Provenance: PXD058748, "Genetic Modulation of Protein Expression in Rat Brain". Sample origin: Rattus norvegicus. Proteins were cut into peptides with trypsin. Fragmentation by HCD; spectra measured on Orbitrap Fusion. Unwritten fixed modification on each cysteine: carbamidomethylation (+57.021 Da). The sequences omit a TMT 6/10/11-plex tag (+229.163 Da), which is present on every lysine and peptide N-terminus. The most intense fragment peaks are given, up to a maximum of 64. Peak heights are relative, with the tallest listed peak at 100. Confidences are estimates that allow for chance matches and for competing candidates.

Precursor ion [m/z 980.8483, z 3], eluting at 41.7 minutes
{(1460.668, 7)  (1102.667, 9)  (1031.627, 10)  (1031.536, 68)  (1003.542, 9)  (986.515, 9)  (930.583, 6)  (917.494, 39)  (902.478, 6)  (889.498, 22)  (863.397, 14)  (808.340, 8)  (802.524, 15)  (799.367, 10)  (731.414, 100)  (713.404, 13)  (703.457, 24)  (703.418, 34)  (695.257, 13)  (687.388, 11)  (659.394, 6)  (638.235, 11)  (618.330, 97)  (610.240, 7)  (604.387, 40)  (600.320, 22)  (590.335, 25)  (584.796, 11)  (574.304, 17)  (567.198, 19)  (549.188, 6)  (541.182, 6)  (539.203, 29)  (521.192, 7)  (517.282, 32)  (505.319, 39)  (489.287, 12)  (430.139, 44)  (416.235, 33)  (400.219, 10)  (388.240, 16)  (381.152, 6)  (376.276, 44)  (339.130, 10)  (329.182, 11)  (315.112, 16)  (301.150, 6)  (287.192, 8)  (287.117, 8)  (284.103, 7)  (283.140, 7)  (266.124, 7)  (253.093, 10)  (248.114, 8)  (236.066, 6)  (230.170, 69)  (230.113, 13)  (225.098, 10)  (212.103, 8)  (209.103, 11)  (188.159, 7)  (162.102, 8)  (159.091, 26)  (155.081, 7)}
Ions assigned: 155.081 is int(PG); 159.091 is Imm-W; 209.103 is int(HA); 212.103 is int(NP); 225.098 is int(DH-CO); 230.113 is int(TQ); 230.170 is tag ion; 253.093 is int(DH); 266.124 is int(HAG); 283.140 is int(ATQ-H2O); 287.192 is b1+; 301.150 is int(ATQ); 315.112 is int(PGC); 329.182 is int(TQV); 376.276 is y1+; 381.152 is int(DHAG); 388.240 is a2+; 400.219 is int(ATQV); 416.235 is b2+; 430.139 is int(PGCD); 489.287 is a3+; 505.319 is y2+; 517.282 is b3+; 567.198 is int(PGCDH); 590.335 is a4+; 600.320 is b4-H2O+; 604.387 is y3+; 618.330 is b4+; 638.235 is int(PGCDHA); 703.418 is a5+; 703.457 is y4+; 713.404 is b5-H2O+; 731.414 is b5+; 799.367 is b12++; 802.524 is y5+; 863.397 is b14++; 889.498 is a6+; 917.494 is b6+; 930.583 is y6+; 1003.542 is a7+; 1031.536 is b7+; 1031.627 is y7+; 1102.667 is y8+; 1460.668 is b11+
Best hit: GETTLWNPGCDHAGIATQVVVEK
Certainty: 99%
Mods: only the fixed ones; Formula: C123[13C]8H208N32[15N]2O40S; Theoretical neutral mass: 2939.5217 Da; Mass error: +0.5 ppm; Intensity explained: 85%; Backbone bonds with an ion: 18 of 22; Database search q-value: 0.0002; Measured neutral mass: 2939.523 Da; Residues the ladder does not order: P8-D11, A13-G14